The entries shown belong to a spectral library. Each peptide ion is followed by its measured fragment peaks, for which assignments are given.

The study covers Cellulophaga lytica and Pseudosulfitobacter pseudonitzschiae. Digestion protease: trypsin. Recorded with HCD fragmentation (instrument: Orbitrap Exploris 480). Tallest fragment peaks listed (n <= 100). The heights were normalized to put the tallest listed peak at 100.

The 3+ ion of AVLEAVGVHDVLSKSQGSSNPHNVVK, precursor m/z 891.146
129.102 / 14.2% y1-H2O
143.118 / 42.9% a2
147.113 / 7.2% y1
171.113 / 45.3% b2
216.134 / 9.8% internal SK
239.176 / 5.4%
243.134 / 16.6% internal LE
246.181 / 11.4% y2
284.197 / 26.1% b3
300.156 / 4.6% internal EAV
314.171 / 19.1% internal LEA
345.251 / 6.5% y3
371.193 / 10.2%
385.254 / 9.4%
413.240 / 29.8% b4
456.284 / 9.8% a5
459.293 / 13.7% y4
470.261 / 7.0%
484.277 / 38.9% b5
508.251 / 8.4%
541.302 / 5.4%
555.351 / 5.5% a6
583.346 / 15.5% b6
621.334 / 5.9%
627.317 / 10.9% y12++
640.370 / 10.9% b7
691.365 / 8.3% y13++
693.403 / 29.9% y6
697.370 / 6.1%
730.052 / 9.7%
734.874 / 12.5% y14++
739.430 / 9.3% b8
752.716 / 4.5%
753.062 / 4.3%
753.409 / 9.0% b15++
776.400 / 14.1%
785.742 / 4.8%
791.087 / 4.5%
791.429 / 11.4% y15++
796.753 / 15.2% y23+++
800.431 / 6.1%
807.446 / 7.5% y7
809.426 / 8.8%
809.751 / 11.4%
817.453 / 5.5% b16++
828.777 / 5.0%
834.450 / 47.6%
840.954 / 11.9% y16++
842.775 / 10.2%
844.422 / 4.6%
867.468 / 7.2% y25+++
872.927 / 5.8%
879.474 / 7.2%
885.138 / 11.8% precursor-H2O+++
894.475 / 12.9% y8
898.472 / 12.0% y17++
920.485 / 5.0%
922.467 / 9.1%
958.500 / 10.6% y18-NH3++
958.982 / 6.3%
966.997 / 52.3% y18++
971.988 / 8.6%
981.506 / 11.2% y9
990.017 / 7.2% b20++
1007.508 / 4.9% y19-H2O++
1008.489 / 5.3%
1016.533 / 15.8% y19++
1021.525 / 4.8% y10-NH3
1022.029 / 7.2%
1036.035 / 7.1% y20-H2O++
1036.531 / 12.1% y20-NH3++
1038.531 / 35.1% y10
1045.049 / 100.0% y20++
1057.553 / 4.6%
1086.076 / 7.0% y21-NH3++
1090.593 / 8.9% b11
1091.583 / 5.2%
1094.585 / 49.5% y21++
1107.075 / 6.1% b22++
1121.593 / 11.2% y22-NH3++
1130.103 / 52.2% y22++
1149.565 / 6.3% y11-NH3
1150.583 / 4.4%
1164.600 / 5.1%
1166.609 / 9.5% y11
1178.612 / 4.5%
1185.615 / 8.9% y23-H2O++
1194.618 / 40.8% y23++
1203.674 / 14.8% b12
1213.642 / 5.7% b24++
1242.648 / 6.0% y24-NH3++
1251.166 / 36.0% y24++
1253.620 / 27.7% y12
1263.662 / 4.4%
1272.697 / 4.9% b13-H2O
1290.701 / 7.6% b13
1381.695 / 4.3% y13
1468.747 / 9.2% y14
1469.769 / 5.4%
1581.849 / 5.2% y15
Confidence: secure

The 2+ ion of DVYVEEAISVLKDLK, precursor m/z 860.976
101.071 / 96.2%
120.081 / 34.4%
129.102 / 24.1% y1-H2O
136.076 / 100.0% immonium Y
143.118 / 71.6%
171.113 / 46.2%
175.119 / 20.9%
183.149 / 48.0%
187.108 / 13.5% a2
199.181 / 6.6%
200.139 / 18.9%
211.144 / 49.0%
215.103 / 15.1% b2
228.135 / 27.5%
235.144 / 11.7%
256.130 / 6.7%
260.198 / 13.6% y2
263.140 / 8.9%
265.160 / 7.8%
293.113 / 10.0%
299.172 / 38.0%
300.677 / 8.5%
303.214 / 25.8%
324.228 / 19.5%
333.143 / 7.5%
334.140 / 14.8%
341.219 / 8.5%
343.162 / 7.0%
378.166 / 44.3% b3
392.171 / 7.7%
407.266 / 6.2%
414.199 / 7.2%
421.245 / 6.0%
430.195 / 12.4%
435.261 / 6.0%
438.273 / 27.4%
477.238 / 10.5% b4
503.320 / 9.6% y4
512.285 / 6.1%
523.359 / 5.9%
529.311 / 66.5%
543.276 / 10.3%
545.790 / 14.9%
551.357 / 15.0%
600.348 / 65.2%
616.405 / 9.6% y5
626.243 / 7.6%
658.293 / 13.7%
666.384 / 11.0%
672.393 / 6.3% y12++
699.416 / 44.1%
715.473 / 5.8% y6
737.424 / 5.7%
753.924 / 13.5% y13++
754.429 / 14.1% y13++ iso1
760.381 / 9.9%
760.886 / 17.0%
802.505 / 22.0% y7
805.379 / 7.4%
806.363 / 11.7% b7
816.929 / 8.3%
817.434 / 11.4%
817.926 / 8.4%
874.444 / 6.2%
874.949 / 7.4%
876.415 / 10.2%
884.493 / 7.4%
915.592 / 14.6% y8
947.973 / 5.9%
948.476 / 11.7%
983.494 / 9.0%
983.993 / 17.9%
986.631 / 15.9% y9
993.523 / 7.9%
994.526 / 10.1%
1005.455 / 6.8%
1027.003 / 8.7%
1047.977 / 7.6%
1048.520 / 27.3%
1082.042 / 7.7%
1090.573 / 94.5%
1115.669 / 17.7% y10
1129.556 / 9.9%
1130.052 / 24.5%
1168.519 / 6.4%
1177.598 / 6.4%
1203.580 / 15.6%
1239.097 / 15.4%
1244.713 / 31.7% y11
1262.617 / 18.0%
1296.619 / 31.2%
1343.794 / 12.8% y12
1353.181 / 11.8%
1391.671 / 15.5%
1392.664 / 17.5%
1410.181 / 11.4%
1466.724 / 6.4%
1502.655 / 7.3%
1519.770 / 9.7%
1520.759 / 12.2%
Confidence: secure

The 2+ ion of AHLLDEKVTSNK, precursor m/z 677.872
101.071 / 14.5%
102.055 / 20.3% immonium E
106.171 / 4.6%
110.072 / 5.8% immonium H
129.102 / 26.6% y1-H2O
130.086 / 8.9% y1-NH3
147.113 / 16.3% y1
166.061 / 8.9%
171.076 / 6.1%
175.120 / 8.3%
181.110 / 14.2% a2
183.115 / 4.6%
192.078 / 11.6%
199.072 / 6.2%
200.105 / 5.7%
202.083 / 8.6%
209.103 / 100.0% b2
209.127 / 6.2%
216.098 / 14.6%
226.083 / 5.2%
227.103 / 9.4%
229.120 / 5.7%
241.083 / 5.6%
244.095 / 11.6%
246.183 / 17.0%
251.151 / 5.6%
259.093 / 8.7%
298.141 / 6.1%
303.205 / 12.2%
322.187 / 56.9% b3
322.229 / 5.1%
334.654 / 8.1%
348.187 / 7.7% y3
357.214 / 6.1% internal EKV
388.184 / 4.5%
392.213 / 4.9%
408.690 / 4.4%
432.246 / 11.8%
433.211 / 9.6%
449.237 / 13.8% y4
466.221 / 5.2%
472.275 / 41.8%
479.250 / 15.4%
504.284 / 10.0% b9++
506.265 / 14.6%
532.275 / 9.8%
543.313 / 22.3%
548.311 / 7.1% y5
550.293 / 7.7% b5
556.281 / 5.6%
578.320 / 18.6%
597.266 / 10.3%
642.354 / 19.7% y11++
642.856 / 20.9% y11++ iso1
643.311 / 4.5%
652.276 / 6.6%
660.353 / 18.7%
661.336 / 16.1% b6-H2O
668.308 / 5.6%
669.346 / 7.7%
669.862 / 7.3%
671.385 / 5.5%
672.375 / 9.7%
686.325 / 6.6%
772.421 / 8.0%
773.421 / 10.2%
779.345 / 9.4%
796.361 / 6.4%
797.361 / 9.7%
805.446 / 10.4% y7
806.432 / 7.2%
807.440 / 8.9% b7
814.378 / 6.5%
815.375 / 8.2%
840.453 / 17.6%
859.455 / 13.2%
860.462 / 16.4%
887.455 / 5.7%
888.497 / 4.8% b8-H2O
896.436 / 4.9%
920.471 / 21.8% y8
926.408 / 10.0%
941.495 / 7.3%
971.505 / 7.5%
988.509 / 10.3%
989.508 / 14.8%
998.524 / 16.2%
1017.534 / 6.1%
1033.554 / 34.7% y9
1035.593 / 5.5%
1095.572 / 8.1%
1100.544 / 6.2%
1113.531 / 28.3%
1117.549 / 9.1%
1118.556 / 13.5%
1129.633 / 7.0%
1146.639 / 48.7% y10
1148.678 / 5.8%
1218.623 / 7.3%
1252.593 / 8.6%
Confidence: secure